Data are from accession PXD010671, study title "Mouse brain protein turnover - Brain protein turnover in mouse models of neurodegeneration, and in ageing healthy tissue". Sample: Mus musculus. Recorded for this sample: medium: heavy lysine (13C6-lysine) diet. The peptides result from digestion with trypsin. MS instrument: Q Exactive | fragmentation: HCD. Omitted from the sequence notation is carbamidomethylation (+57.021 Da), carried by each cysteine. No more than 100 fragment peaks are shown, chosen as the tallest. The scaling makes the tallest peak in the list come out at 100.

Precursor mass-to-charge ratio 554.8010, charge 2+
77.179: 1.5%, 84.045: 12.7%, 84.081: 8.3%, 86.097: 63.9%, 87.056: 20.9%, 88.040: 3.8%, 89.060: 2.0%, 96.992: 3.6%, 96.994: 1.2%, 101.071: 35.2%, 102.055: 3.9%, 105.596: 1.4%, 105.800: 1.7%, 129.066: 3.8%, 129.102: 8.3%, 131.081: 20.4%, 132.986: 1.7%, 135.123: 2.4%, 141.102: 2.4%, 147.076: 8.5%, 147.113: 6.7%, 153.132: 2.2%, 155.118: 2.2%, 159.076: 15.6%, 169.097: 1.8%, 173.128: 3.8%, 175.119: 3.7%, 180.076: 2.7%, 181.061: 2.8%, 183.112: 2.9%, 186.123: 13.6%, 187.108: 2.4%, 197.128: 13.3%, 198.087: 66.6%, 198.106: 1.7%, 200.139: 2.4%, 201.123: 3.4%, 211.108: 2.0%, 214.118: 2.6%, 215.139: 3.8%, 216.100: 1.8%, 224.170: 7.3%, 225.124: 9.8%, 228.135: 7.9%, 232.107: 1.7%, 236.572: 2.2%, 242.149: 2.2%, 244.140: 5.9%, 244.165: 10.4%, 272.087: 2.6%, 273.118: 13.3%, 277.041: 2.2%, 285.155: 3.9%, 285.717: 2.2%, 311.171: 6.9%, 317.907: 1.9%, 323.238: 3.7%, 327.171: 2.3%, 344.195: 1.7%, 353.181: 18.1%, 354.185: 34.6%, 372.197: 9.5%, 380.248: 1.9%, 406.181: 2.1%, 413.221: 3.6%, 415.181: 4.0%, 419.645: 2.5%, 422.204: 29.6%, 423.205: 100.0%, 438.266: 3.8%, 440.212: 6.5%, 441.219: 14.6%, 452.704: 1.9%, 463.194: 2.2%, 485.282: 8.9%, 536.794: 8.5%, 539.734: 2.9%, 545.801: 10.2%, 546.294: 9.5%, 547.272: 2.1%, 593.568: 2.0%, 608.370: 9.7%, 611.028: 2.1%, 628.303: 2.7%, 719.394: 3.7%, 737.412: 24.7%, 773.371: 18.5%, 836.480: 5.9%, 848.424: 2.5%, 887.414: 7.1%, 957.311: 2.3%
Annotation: {"y(1) +K(+6.02)": 153.132, "y(2) +A": 224.170, "y(3) +V": 323.238, "y(4) +D": 438.266, "y(6) +AV": 608.370, "y(7) +E": 737.412, "y(8) +V": 836.480, "b(2) +SA": 159.076, "b(3) +N": 273.118, "y(1)-H2O": 135.123, "y(7)-H2O": 719.394, "a(2)": 131.081, "precursor-H2O²⁺": 545.801, "immonium E-H2O": 84.045, "immonium N": 87.056, "immonium D": 88.040, "immonium E": 102.055}
Sequence: SANVEAVDVAK(+6.02)
Certainty: fairly high, 95%
Chemical formula: C40[13C]6H79N13O18
Monoisotopic mass: 1107.5867 Da
Error: +0.6 ppm
Matched intensity: 20%
Bond coverage: 8 of 10
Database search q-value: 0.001
Taxon: Mus musculus
Order not fixed by the main ion series: S1-A2, A6-V7